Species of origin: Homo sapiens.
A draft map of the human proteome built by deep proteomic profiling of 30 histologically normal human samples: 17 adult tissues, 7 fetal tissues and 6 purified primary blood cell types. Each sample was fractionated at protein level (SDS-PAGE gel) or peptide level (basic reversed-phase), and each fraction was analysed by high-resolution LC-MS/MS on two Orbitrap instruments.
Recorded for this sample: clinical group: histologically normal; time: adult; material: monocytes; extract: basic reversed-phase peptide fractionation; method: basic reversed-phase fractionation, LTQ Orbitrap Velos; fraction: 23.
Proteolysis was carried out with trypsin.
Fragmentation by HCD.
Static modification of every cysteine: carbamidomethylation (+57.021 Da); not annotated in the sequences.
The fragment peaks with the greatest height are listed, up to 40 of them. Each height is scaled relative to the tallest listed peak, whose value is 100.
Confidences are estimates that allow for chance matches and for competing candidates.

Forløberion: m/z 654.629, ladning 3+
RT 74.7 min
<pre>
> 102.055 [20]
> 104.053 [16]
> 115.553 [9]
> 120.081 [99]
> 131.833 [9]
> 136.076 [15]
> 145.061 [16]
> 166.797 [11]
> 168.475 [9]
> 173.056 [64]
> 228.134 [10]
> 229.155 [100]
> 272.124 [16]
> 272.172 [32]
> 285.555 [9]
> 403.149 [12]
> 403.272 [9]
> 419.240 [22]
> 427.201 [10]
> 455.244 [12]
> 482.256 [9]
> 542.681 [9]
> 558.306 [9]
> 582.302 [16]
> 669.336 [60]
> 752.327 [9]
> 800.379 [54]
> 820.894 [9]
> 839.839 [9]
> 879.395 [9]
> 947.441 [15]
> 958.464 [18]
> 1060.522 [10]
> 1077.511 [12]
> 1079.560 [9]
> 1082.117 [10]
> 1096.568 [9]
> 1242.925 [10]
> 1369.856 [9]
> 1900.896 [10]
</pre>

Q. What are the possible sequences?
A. {"[+43.0058]-EVQGNESDLFMSYFPR": "confident, 99%"}

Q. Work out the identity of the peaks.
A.
102.055 immonium E
104.053 immonium M
120.081 immonium F
136.076 immonium Y
145.061 a1
173.056 b1
228.134 internal VQ
272.124 b2
272.172 y2
419.240 y3
582.302 y4
669.336 y5
800.379 y6
947.441 y7
1060.522 y8

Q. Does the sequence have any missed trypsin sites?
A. Count: 0.

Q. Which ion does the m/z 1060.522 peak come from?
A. m/z 1060.522 corresponds to y8, i.e. the last 8 residues (LFMSYFPR), charge 1+.